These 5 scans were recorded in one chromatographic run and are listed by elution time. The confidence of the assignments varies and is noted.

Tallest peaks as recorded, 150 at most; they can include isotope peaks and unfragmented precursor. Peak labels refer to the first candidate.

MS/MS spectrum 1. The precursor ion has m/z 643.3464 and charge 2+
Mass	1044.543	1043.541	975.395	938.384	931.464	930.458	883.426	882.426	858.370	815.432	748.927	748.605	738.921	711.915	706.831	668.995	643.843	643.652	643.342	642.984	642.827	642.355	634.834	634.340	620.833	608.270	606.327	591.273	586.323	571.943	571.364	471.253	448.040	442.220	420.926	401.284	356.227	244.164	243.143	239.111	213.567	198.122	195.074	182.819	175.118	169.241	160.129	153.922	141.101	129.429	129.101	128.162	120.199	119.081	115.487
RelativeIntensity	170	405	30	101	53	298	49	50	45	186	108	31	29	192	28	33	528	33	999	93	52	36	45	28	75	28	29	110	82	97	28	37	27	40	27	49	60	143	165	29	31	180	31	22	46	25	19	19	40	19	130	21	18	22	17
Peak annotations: y1 +R 175.118; y3 +LI 401.284; y7 815.432; y8 +D 930.458; y9 +L 1043.541; y10²⁺ +K 586.323; b2 +[Carbamidomethyl]-GK 243.143; b3 +L 356.227; b4 +D 471.253; p-H2O²⁺ 634.340; p-NH3²⁺ 634.834; p²⁺ 643.342; p²⁺ M+1 643.843; y8 M+1 931.464; y9 M+1 1044.543
Sequence: [Carbamidomethyl]-GKLDGNQDLIR - 85%; else none of these - 15%
Matched intensity: 60%; Protein: Isocitrate dehydrogenase [NADP], mitochondrial (IDH2, P48735); Order not fixed by the main ion series: G5-D8

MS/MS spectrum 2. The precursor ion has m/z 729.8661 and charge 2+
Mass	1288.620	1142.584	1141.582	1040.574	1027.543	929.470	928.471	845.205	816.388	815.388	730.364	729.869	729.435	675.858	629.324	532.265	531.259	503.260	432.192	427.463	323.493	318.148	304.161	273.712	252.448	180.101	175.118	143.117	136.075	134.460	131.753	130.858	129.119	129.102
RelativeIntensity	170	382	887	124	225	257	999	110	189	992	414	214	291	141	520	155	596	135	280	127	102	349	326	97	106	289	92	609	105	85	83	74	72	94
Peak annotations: y1 +R 175.118; y2 +E 304.161; y5 +PID 629.324; y7 +GE 815.388; y8 +I 928.471; y9 +V 1027.543; y10 +N 1141.582; y11 +M[Oxidation] 1288.620; b2 +[Carbamidomethyl]-IM[Oxidation] 318.148; b3 +N 432.192; b4 +V 531.259; a1 143.117; a4 503.260; p²⁺ 729.869; b4 M+1 532.265; y7 M+1 816.388; y8 M+1 929.470; y10 M+1 1142.584
Sequence: [Carbamidomethyl]-IM[Oxidation]NVIGEPIDER - 85%; else none of these - 15%
Matched intensity: 76%; Protein: ATP synthase F(1) complex subunit beta, mitochondrial (ATP5F1B, P06576); Order not fixed by the main ion series: G6-E7, P8-D10

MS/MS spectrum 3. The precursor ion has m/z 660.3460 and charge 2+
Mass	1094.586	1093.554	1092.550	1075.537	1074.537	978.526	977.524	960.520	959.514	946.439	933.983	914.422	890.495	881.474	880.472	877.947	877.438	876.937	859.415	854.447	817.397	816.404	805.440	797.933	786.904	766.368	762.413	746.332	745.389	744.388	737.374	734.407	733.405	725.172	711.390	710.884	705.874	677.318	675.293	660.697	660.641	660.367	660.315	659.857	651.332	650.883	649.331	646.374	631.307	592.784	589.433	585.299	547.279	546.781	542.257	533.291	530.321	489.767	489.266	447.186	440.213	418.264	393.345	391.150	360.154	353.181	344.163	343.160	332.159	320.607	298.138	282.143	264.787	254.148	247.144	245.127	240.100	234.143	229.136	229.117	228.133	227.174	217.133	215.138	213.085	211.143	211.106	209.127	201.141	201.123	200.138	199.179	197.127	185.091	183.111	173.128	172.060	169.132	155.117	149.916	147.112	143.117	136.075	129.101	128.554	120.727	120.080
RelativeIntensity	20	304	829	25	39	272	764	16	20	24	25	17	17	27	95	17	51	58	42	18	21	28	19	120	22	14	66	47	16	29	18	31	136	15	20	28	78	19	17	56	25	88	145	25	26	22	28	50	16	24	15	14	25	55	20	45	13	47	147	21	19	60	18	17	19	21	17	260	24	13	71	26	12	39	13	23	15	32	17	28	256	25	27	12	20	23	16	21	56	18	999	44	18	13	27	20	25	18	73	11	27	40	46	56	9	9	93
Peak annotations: y1 +K 147.112; y2 +S 234.143; y4 +AL 418.264; y5 +D 533.291; y6 +L 646.374; y7 +S 733.405; y8 +F 880.472; y9 +P 977.524; y9²⁺ 489.266; y10 +D 1092.550; y10²⁺ 546.781; b2 +[Carbamidomethyl]-GI 228.133; b3 +D 343.160; b4 +P 440.213; y1-H2O 129.101; y9-H2O 959.514; y10-H2O 1074.537; a2 200.138; p-H2O²⁺ 651.332; internal SL-CO 173.128; internal SL-H2O 183.111; internal DP-CO 185.091; internal SL 201.123; internal DP 213.085; internal PF-CO 217.133; internal ID 229.117; internal PF 245.127; internal PFS 332.159; internal DPF 360.154; internal DPFS 447.186; internal PFSLDA 631.307; imm. F 120.080; a2 M+1 201.141; b2 M+1 229.136; b3 M+1 344.163; y9²⁺ M+1 489.767; y10²⁺ M+1 547.279; y7 M+1 734.407; y8 M+1 881.474; y9-H2O M+1 960.520; y9 M+1 978.526; y10-H2O M+1 1075.537; y10 M+1 1093.554
Sequence: [Carbamidomethyl]-GIDPFSLDALSK - 55%; else none of these - 45%

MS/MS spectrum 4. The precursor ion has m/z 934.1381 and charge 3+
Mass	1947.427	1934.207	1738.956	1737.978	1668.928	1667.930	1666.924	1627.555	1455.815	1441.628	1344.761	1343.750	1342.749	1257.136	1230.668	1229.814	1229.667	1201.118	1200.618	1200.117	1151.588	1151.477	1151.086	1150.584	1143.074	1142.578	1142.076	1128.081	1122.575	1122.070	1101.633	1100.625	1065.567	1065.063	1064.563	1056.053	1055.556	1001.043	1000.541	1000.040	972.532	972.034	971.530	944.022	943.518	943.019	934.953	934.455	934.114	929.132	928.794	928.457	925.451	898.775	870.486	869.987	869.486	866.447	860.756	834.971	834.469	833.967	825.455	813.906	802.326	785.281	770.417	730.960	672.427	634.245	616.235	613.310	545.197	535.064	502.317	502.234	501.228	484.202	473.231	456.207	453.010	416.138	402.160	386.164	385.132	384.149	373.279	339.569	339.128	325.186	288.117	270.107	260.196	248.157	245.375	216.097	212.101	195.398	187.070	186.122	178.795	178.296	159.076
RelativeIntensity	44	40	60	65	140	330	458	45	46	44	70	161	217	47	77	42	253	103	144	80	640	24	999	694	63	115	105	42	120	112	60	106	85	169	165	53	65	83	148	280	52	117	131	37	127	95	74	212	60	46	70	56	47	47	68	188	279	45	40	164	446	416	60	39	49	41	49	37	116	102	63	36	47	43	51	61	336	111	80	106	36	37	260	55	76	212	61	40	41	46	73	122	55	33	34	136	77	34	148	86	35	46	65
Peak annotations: y2 +LK 260.196; y3 +L 373.279; y4 +E 502.317; y6 +GL 672.427; y9 +NK[Carbamidomethyl]E 1100.625; y10 +E 1229.667; y11 +L 1342.749; y14 +PNI 1666.924; y14²⁺ 833.967; y15 +A 1737.978; y15²⁺ 869.486; y16²⁺ +F 943.019; y17²⁺ +G 971.530; y18²⁺ +G 1000.040; y19²⁺ +E 1064.563; y20²⁺ +D 1122.070; y21²⁺ +G 1150.584; y22²⁺ +V 1200.117; y23²⁺ +N 1257.136; b2 +DA 187.070; b3 +T 288.117; b4 +N 402.160; b5 +V 501.228; y14-NH3²⁺ 825.455; y19-H2O²⁺ 1055.556; y21-NH3²⁺ 1142.076; b3-H2O 270.107; b4-H2O 384.149; b4-NH3 385.132; b5-NH3 484.202; a2 159.076; a5 473.231; p-NH3³⁺ 928.457; internal PN 212.101; internal TN 216.097; internal PNI 325.186; internal NVGD 386.164; b5 M+1 502.234; y14²⁺ M+1 834.469; y14²⁺ M+2 834.971; y15²⁺ M+1 869.987; y15²⁺ M+2 870.486; p-NH3³⁺ M+1 928.794; p-NH3³⁺ M+2 929.132; y16²⁺ M+1 943.518; y16²⁺ M+2 944.022; y17²⁺ M+1 972.034; y17²⁺ M+2 972.532; y18²⁺ M+1 1000.541; y18²⁺ M+2 1001.043; y19-H2O²⁺ M+1 1056.053; y19²⁺ M+1 1065.063; y19²⁺ M+2 1065.567; y9 M+1 1101.633; y20²⁺ M+1 1122.575; y21-NH3²⁺ M+1 1142.578; y21-NH3²⁺ M+2 1143.074; y21²⁺ M+1 1151.086; y21²⁺ M+2 1151.588; y22²⁺ M+1 1200.618; y22²⁺ M+2 1201.118; y10 M+1 1230.668; y11 M+1 1343.750; y11 M+2 1344.761; y14 M+1 1667.930; y14 M+2 1668.928
Sequence: DATNVGDEGGFAPNILENK[Carbamidomethyl]EGLELLK - 40%; else DATNVGDEGGFAPNILENKE[Carbamidomethyl]GLELLK - 30%; else none of these - 30%

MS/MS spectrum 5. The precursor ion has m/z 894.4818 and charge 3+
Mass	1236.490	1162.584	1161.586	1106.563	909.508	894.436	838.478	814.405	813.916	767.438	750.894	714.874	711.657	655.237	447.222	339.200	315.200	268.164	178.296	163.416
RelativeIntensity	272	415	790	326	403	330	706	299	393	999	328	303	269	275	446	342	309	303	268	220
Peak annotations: y3 +PAK 315.200; y9 767.438; y10 +A 838.478; y11 +A 909.508; b4 447.222; b12 1161.586; internal APV 268.164; internal AAPV 339.200; b12 M+1 1162.584
Sequence: FLADPSAFVAAAPVAAATTAAPAAAAAPAK - 60%; else none of these - 40%

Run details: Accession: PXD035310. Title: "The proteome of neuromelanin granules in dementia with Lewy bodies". Derived from Homo sapiens. Proteolysis: trypsin. Note that the data were acquired on Orbitrap Fusion Lumos with HCD fragmentation.